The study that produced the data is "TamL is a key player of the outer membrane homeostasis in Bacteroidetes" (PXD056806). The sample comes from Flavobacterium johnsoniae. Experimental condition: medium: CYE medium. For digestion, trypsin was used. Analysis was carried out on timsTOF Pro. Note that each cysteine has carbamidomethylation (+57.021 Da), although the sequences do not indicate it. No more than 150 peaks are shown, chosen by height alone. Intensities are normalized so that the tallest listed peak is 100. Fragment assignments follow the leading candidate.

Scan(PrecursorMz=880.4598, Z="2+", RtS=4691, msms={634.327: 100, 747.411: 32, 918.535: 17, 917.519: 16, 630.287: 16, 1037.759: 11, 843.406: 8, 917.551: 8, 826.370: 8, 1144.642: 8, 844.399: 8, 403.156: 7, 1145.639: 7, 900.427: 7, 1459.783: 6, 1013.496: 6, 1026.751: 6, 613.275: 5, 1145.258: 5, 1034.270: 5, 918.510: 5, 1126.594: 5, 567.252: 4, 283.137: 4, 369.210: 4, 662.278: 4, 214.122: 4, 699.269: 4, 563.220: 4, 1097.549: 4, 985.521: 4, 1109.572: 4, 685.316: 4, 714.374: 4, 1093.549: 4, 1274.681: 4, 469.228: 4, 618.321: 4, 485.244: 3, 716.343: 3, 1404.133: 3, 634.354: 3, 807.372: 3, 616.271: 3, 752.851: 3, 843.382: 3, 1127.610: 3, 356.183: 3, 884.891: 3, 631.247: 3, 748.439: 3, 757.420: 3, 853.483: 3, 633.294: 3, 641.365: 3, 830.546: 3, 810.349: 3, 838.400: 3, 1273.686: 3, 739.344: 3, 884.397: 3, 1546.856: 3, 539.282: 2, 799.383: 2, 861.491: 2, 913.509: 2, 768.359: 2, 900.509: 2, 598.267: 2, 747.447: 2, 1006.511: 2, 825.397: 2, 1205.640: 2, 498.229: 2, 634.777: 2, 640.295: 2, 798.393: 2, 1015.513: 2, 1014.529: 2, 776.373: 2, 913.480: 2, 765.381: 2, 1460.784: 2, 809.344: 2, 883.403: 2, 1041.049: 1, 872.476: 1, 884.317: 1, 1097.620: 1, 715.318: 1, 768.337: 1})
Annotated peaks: 634.327 [y5] | 747.411 [y6] | 917.519 [y8] | 843.406 [b7] | 826.370 [b7-NH3] | 1144.642 [y10] | 1145.639 [y10+i] | 900.427 [b8] | 1459.783 [y12] | 1013.496 [b9] | 1126.594 [b10] | 283.137 [b3-H2O] | 214.122 [b2] | 1109.572 [b10-NH3] | 1274.681 [y11+i] | 469.228 [b4-H2O] | 616.271 [b5] | 1273.686 [y11] | 900.509 [y8-NH3] | 598.267 [b5-H2O] | 825.397 [b7-H2O] | 1205.640 [b11-H2O] | 765.381 [y13-NH3^2] | 1460.784 [y12+i] | 883.403 [b8-NH3]
Top hit: NVSWENLGLIPNTFR [0.99]
Monoisotopic mass: 1758.9053 Da
Intensity explained: 50%
Cleavages seen: 8 of 14
Source protein: UDP-N-acetylglucosamine 1-carboxyvinyltransferase (murA, A0A1M5KM26)
Species: Flavobacterium johnsoniae
Neutral mass: 1758.905 Da
Residues whose order the peaks leave open: N1-V2, N6-L7, P11-R15